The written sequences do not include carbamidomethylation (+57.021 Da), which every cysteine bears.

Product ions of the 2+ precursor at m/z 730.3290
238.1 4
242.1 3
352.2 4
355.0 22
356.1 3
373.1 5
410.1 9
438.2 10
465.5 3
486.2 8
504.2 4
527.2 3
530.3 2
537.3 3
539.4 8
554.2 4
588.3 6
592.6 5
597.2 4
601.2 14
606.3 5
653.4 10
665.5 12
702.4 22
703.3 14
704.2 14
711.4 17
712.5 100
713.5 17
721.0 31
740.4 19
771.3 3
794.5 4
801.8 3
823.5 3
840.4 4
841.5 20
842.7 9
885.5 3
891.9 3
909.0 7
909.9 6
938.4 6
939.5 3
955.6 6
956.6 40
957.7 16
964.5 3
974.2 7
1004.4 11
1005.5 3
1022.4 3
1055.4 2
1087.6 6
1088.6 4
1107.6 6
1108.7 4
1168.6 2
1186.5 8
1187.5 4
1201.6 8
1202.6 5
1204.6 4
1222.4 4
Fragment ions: 238.1 y2; 355.0 b3-18; 373.1 b3; 438.2 y4; 486.2 b4-18; 504.2 b4; 539.4 y5; 601.2 b5-18; 653.4 y6; 702.4 b6-18; 721.0 precursor-18^2; 740.4 y7; 823.5 y8-18; 841.5 y8; 842.7 y8+i; 938.4 y9-18; 956.6 y9; 957.7 y9+i; 1004.4 b9-18; 1022.4 b9; 1087.6 y10; 1088.6 y10+i; 1201.6 y11; 1202.6 y11+i; 1204.6 b11-18; 1222.4 b11
Ranking:
#1 EENMDTSNTSISK(+4) (confidence 0.99)
Formula: C56H90[2H]4N16O27S
Theoretical neutral mass: 1458.6446 Da
Mass error: -0.8 ppm
Matched intensity: 49%
Backbone bonds with an ion: 9 of 12
Species: Homo sapiens
Neutral mass: 1458.643 Da
Order taken from the database: S10-I11, S12-K13

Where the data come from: The sample was sourced from Homo sapiens. The sample: strain: Flp-In T-REx 293; material: cells; time: 3 h induction. Protease for the digest: trypsin. The measurements were made on LTQ Orbitrap Elite. Fragment tolerance: 0.5 m/z.